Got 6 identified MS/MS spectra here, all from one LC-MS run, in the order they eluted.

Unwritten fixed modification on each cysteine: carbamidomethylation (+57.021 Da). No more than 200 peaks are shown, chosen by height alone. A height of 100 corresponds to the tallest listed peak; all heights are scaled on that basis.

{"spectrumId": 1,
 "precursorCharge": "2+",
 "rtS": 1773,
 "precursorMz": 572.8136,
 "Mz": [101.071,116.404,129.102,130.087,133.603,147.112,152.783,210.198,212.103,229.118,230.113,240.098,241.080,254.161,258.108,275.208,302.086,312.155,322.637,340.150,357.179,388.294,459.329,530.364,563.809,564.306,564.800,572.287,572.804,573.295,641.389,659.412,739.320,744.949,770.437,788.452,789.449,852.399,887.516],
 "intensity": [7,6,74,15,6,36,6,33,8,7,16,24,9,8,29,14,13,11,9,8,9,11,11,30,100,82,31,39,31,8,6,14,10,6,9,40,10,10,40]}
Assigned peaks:
147.112 y1+ +K
275.208 y2+ +K
388.294 y3+ +L
459.329 y4+ +A
530.364 y5+ +A
659.412 y6+ +E
788.452 y7+ +E
887.516 y8+ +V
258.108 b2+ +QE
357.179 b3+ +V
129.102 y1-H2O+
130.087 y1-NH3+
641.389 y6-H2O+
770.437 y7-H2O+
240.098 b2-H2O+
241.080 b2-NH3+
340.150 b3-NH3+
739.320 b7-H2O+
852.399 b8-H2O+
101.071 a1+
230.113 a2+
563.809 precursor-H2O++
229.118 internal EV
564.306 precursor-H2O++ 13C
789.449 y7+ 13C
Best hit: QEVEEAALKK (0.99)
Molecular formula: C49H85N13O18
Calculated monoisotopic mass: 1143.6136 Da
Error: -0.8 ppm
Measured neutral mass: 1143.613 Da
Stretches of unproven order: Q1-E2

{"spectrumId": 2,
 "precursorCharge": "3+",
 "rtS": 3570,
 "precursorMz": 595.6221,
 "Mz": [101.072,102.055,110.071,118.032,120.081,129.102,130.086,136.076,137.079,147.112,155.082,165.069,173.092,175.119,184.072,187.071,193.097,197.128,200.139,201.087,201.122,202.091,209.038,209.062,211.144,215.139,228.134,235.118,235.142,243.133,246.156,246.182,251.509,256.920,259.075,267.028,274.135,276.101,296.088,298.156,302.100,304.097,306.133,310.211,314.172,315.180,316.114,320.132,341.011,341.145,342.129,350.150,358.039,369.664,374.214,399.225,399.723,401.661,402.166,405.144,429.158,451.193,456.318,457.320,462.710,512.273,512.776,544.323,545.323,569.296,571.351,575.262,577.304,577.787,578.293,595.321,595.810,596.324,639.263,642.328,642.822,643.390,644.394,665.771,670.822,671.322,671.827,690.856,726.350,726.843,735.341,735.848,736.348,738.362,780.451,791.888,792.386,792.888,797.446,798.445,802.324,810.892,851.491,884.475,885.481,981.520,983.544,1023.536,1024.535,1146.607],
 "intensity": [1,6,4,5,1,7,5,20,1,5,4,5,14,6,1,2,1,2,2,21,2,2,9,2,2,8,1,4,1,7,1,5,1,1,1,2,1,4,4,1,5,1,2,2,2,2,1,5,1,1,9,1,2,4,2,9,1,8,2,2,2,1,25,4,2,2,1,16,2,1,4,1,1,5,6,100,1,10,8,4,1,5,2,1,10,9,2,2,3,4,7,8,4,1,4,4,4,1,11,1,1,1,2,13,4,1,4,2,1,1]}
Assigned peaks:
147.112 y1+ +K
246.182 y2+ +V
456.318 y4+ +PL
571.351 y5+ +D
797.446 y7+ +PE
399.225 y7++
884.475 y8+ +S
983.544 y9+ +V
1146.607 y10+ +Y
642.328 y11++ +H
690.856 y12++ +P
276.101 b2+ +M[Oxidation]Q
405.144 b3+ +E
639.263 b5+ +PH
320.132 b5++
802.324 b6+ +Y
401.661 b6++
451.193 b7++ +V
129.102 y1-H2O+
130.086 y1-NH3+
810.892 y14-NH3++
259.075 b2-NH3+
341.145 b3-CH4SO+
575.262 b5-CH4SO+
310.211 internal PLV
342.129 internal PED
101.072 Imm-Q
102.055 Imm-E
110.071 Imm-H
136.076 Imm-Y
137.079 Imm-Y 13C
399.723 y7++ 13C
402.166 b6++ 13C
457.320 y4+ 13C
798.445 y7+ 13C
885.481 y8+ 13C
Best hit: M[Oxidation]QEPHYVSPEDPLVK (0.99)
Molecular formula: C79H121N19O26S
Calculated monoisotopic mass: 1783.8451 Da
Error: -0.3 ppm
Species: Liquorilactobacillus hordei
Measured neutral mass: 1783.844 Da
Stretches of unproven order: M1-Q2, P9-E10, P12-L13

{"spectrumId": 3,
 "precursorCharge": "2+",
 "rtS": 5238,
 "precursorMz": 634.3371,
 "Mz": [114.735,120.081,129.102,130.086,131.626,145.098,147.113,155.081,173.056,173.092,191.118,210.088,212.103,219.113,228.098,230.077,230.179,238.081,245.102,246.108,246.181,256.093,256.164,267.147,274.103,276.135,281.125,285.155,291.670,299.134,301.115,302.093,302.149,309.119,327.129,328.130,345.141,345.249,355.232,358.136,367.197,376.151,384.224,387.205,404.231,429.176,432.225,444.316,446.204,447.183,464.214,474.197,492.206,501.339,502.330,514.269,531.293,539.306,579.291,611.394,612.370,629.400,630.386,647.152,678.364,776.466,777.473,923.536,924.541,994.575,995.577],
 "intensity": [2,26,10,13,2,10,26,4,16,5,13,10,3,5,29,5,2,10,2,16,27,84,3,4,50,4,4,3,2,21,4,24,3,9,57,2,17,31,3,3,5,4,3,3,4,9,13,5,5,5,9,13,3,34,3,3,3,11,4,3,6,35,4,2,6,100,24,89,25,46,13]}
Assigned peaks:
147.113 y1+ +K
246.181 y2+ +V
345.249 y3+ +V
444.316 y4+ +V
501.339 y5+ +G
629.400 y6+ +Q
776.466 y7+ +F
923.536 y8+ +F
994.575 y9+ +A
173.056 b2+ +DG
274.103 b3+ +T
345.141 b4+ +A
492.206 b5+ +F
129.102 y1-H2O+
130.086 y1-NH3+
612.370 y6-NH3+
539.306 y10-H2O++
256.093 b3-H2O+
327.129 b4-H2O+
474.197 b5-H2O+
246.108 a3+
464.214 a5+
145.098 internal TA-CO
155.081 internal TA-H2O
173.092 internal TA
191.118 internal AF-CO
219.113 internal AF
256.164 internal GVV
276.135 internal FQ
285.155 internal QGV
355.232 internal GVVV
384.224 internal QGVV
432.225 internal FQGV
120.081 Imm-F
328.130 b4-H2O+ 13C
777.473 y7+ 13C
924.541 y8+ 13C
995.577 y9+ 13C
Best hit: DGTAFFQGVVVK (0.99)
Molecular formula: C59H90N14O17
Calculated monoisotopic mass: 1266.6608 Da
Error: -0.9 ppm
Species: Liquorilactobacillus hordei
Measured neutral mass: 1266.660 Da
Stretches of unproven order: D1-G2

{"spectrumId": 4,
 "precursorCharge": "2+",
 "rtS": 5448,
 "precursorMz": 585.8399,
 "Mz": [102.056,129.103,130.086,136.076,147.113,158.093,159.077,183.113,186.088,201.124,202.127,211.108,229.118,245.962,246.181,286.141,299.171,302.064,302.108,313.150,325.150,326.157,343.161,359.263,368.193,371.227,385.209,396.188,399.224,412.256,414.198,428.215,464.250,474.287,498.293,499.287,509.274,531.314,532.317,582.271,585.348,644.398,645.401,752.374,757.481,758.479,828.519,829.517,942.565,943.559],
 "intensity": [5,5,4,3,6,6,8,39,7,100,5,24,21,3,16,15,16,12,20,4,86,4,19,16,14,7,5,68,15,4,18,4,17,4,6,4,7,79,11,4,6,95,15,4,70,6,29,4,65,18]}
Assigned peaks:
147.113 y1+ +K
246.181 y2+ +V
359.263 y3+ +I
474.287 y4+ +D
531.314 y5+ +G
644.398 y6+ +L
757.481 y7+ +L
828.519 y8+ +A
942.565 y9+ +N
229.118 b2+ +EV
343.161 b3+ +N
414.198 b4+ +A
129.103 y1-H2O+
130.086 y1-NH3+
211.108 b2-H2O+
325.150 b3-H2O+
396.188 b4-H2O+
509.274 b5-H2O+
102.056 a1+
201.124 a2+
158.093 internal NA-CO
186.088 internal NA
286.141 internal LGD
299.171 internal NAL
385.209 internal GDIV
399.224 internal LLGD
412.256 internal NALL
202.127 a2+ 13C
326.157 b3-H2O+ 13C
532.317 y5+ 13C
645.401 y6+ 13C
758.479 y7+ 13C
829.517 y8+ 13C
Best hit: EVNALLGDIVK (0.99)
Molecular formula: C52H91N13O17
Calculated monoisotopic mass: 1169.6656 Da
Error: -0.3 ppm
Species: Liquorilactobacillus hordei
Measured neutral mass: 1169.665 Da
Stretches of unproven order: E1-V2

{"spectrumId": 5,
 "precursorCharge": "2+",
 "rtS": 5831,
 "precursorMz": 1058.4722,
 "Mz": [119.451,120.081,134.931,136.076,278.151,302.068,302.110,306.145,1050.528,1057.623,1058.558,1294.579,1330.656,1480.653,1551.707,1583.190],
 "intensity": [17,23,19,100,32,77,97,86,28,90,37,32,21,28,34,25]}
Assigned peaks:
278.151 y2+ +MK
1050.528 y10+
1294.579 y12+ +DE
1480.653 y14+ +DA
1551.707 y15+ +A
306.145 b3+ +AAY
136.076 Imm-Y
Best hit: AAYMQADADETEGAMLAVMK (0.90)
Molecular formula: C88H142N22O32S3
Calculated monoisotopic mass: 2114.9323 Da
Error: -1.1 ppm
Species: Liquorilactobacillus hordei
Measured neutral mass: 2114.930 Da
Stretches of unproven order: A1-Y3, M4-Q5, D7-A8, D9-E10, T11-V18, M19-K20

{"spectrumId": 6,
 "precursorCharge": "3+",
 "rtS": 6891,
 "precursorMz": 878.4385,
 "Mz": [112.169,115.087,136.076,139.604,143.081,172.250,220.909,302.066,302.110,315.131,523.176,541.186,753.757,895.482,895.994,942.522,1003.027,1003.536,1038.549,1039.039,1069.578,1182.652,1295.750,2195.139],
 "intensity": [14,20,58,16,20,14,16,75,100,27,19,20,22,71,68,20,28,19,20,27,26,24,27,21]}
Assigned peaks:
1069.578 y8+
1182.652 y9+ +L
1295.750 y10+ +L
895.482 y14++
1003.027 y16++ +TN
1038.549 y17++ +A
143.081 b2+ +AA
315.131 b4+ +GD
541.186 b6-NH3+
115.087 a2+
136.076 Imm-Y
1003.536 y16++ 13C
Best hit: AAGDNEATNPYAYLLQTYFLNKR (0.90)
Molecular formula: C119H177N31O37
Calculated monoisotopic mass: 2632.2922 Da
Error: +0.6 ppm
Species: Liquorilactobacillus hordei
Measured neutral mass: 2632.294 Da
Stretches of unproven order: G3-D4, N5-E6, T8-N9, P10-Y13, Q16-R23

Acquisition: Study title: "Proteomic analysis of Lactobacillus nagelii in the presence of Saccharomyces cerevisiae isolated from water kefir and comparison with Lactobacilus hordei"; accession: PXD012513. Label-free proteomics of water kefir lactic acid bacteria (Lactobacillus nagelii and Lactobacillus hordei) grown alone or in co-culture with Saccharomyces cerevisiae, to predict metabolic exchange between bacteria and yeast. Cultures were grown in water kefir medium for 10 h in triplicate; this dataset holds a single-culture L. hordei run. Recorded for this sample: organism: Liquorilactobacillus hordei; strain: TMW 1.1822; material: whole culture cells; treatment: none (single culture); time: 10 hour; medium: water kefir medium. Proteins were digested with trypsin. MS instrument: Q Exactive HF | fragmentation: HCD.